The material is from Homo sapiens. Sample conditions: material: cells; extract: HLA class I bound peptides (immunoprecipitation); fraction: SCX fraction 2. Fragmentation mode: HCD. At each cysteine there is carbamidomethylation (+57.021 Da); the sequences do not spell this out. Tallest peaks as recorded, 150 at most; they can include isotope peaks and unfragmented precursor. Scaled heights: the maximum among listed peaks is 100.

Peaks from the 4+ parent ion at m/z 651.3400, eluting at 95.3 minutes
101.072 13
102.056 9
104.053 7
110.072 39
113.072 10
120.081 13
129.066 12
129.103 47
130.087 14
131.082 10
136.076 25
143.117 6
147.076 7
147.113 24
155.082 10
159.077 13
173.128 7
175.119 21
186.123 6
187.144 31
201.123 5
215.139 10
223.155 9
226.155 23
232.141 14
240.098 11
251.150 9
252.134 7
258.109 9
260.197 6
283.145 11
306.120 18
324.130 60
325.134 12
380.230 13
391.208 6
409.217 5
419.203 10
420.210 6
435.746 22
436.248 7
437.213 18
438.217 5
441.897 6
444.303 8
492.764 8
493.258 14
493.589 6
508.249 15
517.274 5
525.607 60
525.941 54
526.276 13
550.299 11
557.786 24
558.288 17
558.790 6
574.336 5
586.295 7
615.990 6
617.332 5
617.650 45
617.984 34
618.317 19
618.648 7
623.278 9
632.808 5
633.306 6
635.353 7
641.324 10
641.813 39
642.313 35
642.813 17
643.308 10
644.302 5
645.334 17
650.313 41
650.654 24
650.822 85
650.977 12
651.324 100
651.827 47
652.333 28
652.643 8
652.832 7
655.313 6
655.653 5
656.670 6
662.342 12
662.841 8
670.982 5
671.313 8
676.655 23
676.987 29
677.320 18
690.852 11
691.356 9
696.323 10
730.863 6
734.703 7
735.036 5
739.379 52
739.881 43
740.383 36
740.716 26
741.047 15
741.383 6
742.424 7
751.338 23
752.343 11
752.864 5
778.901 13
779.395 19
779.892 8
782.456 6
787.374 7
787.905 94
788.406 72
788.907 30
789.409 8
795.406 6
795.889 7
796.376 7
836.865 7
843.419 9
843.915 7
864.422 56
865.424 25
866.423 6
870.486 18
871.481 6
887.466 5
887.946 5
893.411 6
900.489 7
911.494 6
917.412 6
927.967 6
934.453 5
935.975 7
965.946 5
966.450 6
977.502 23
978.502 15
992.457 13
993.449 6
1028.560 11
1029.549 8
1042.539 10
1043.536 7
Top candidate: GTPKPPGPPAQPPGPPNASSNPDLRR (0.90)
Modifications: none; Theoretical neutral mass: 2601.3412 Da; Observed mass: 2601.331 Da
Interpreted peaks:
mz,ion
175.119,y1
444.303,y3
662.342,y12^2
441.897,y12^3
690.852,y13^2
739.379,y14^2
493.258,y14^3
787.905,y15^2
525.607,y15^3
935.975,y18^2
656.670,y19^3
159.077,b2
635.353,b7
900.489,b10
1028.560,b11
730.863,y14-17^2
778.901,y15-18^2
779.395,y15-17^2
843.419,y16-17^2
232.141,b5-18^2
617.332,b7-18
131.082,a2
252.134,PPG internal
380.230,KPPG internal
517.274,PPGPPA internal
574.336,PKPPGP internal
101.072,Q immonium
493.589,y14^3+i
525.941,y15^3+i
526.276,y15^3+2i
662.841,y12^2+i
691.356,y13^2+i
739.881,y14^2+i
740.383,y14^2+2i
779.892,y15-17^2+i
788.406,y15^2+i
788.907,y15^2+2i
789.409,y15^2+3i
843.915,y16-17^2+i